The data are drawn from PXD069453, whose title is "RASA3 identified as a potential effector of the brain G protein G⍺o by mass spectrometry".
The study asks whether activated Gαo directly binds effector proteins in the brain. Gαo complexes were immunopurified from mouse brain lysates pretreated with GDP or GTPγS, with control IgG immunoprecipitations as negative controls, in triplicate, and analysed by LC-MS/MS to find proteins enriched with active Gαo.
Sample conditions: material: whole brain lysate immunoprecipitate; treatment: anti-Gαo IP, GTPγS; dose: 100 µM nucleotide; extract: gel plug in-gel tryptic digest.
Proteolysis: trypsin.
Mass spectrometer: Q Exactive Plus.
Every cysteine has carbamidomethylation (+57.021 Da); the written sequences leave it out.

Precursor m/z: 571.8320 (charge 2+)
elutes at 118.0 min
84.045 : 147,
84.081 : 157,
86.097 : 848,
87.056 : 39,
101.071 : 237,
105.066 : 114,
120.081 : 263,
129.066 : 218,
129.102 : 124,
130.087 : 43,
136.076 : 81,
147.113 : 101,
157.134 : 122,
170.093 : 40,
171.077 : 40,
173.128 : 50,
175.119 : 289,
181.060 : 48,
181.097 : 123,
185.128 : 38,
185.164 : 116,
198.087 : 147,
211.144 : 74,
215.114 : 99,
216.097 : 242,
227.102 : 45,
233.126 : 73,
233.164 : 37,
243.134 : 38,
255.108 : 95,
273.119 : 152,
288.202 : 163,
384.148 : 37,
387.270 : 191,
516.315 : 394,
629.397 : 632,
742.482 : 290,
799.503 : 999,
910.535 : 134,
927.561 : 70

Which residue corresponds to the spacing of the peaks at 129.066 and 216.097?
The residue matching the gap of 87.031 is serine (S), residue mass 87.032.

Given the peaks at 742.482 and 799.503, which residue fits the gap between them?
They sit 57.021 apart, and that matches glycine (G) (residue mass 57.021).

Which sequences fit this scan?
AGSQGLLEVLR
Confidence: 99%

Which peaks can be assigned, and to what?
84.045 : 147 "imm. E-H2O",
84.081 : 157 "unknown",
86.097 : 848 "imm. L/I",
87.056 : 39 "unknown",
101.071 : 237 "a2+",
105.066 : 114 "unknown",
120.081 : 263 "unknown",
129.066 : 218 "b2+",
129.102 : 124 "unknown",
130.087 : 43 "unknown",
136.076 : 81 "unknown",
147.113 : 101 "unknown",
157.134 : 122 "unknown",
170.093 : 40 "unknown",
171.077 : 40 "unknown",
173.128 : 50 "unknown",
175.119 : 289 "y1+",
181.060 : 48 "unknown",
181.097 : 123 "unknown",
185.128 : 38 "unknown",
185.164 : 116 "unknown",
198.087 : 147 "b3-H2O+",
211.144 : 74 "unknown",
215.114 : 99 "unknown",
216.097 : 242 "b3+",
227.102 : 45 "unknown",
233.126 : 73 "unknown",
233.164 : 37 "unknown",
243.134 : 38 "internal LE",
255.108 : 95 "internal GSQ-H2O",
273.119 : 152 "internal GSQ",
288.202 : 163 "y2+",
384.148 : 37 "b5-NH3+",
387.270 : 191 "y3+",
516.315 : 394 "y4+",
629.397 : 632 "y5+",
742.482 : 290 "y6+",
799.503 : 999 "y7+",
910.535 : 134 "y8-NH3+",
927.561 : 70 "y8+"

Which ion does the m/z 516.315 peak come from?
mz=516.315; ion=y4+; description=the last 4 residues (EVLR), charge 1+

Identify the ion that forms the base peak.
The signal at m/z 799.503 corresponds to y7+, namely the last 7 residues (GLLEVLR), charge 1+.

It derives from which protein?
Zinc transporter ZIP12 (Slc39a12, Q5FWH7), residues 37 to 47.

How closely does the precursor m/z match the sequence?
The expected m/z is 571.8300, making the error +3.4 ppm.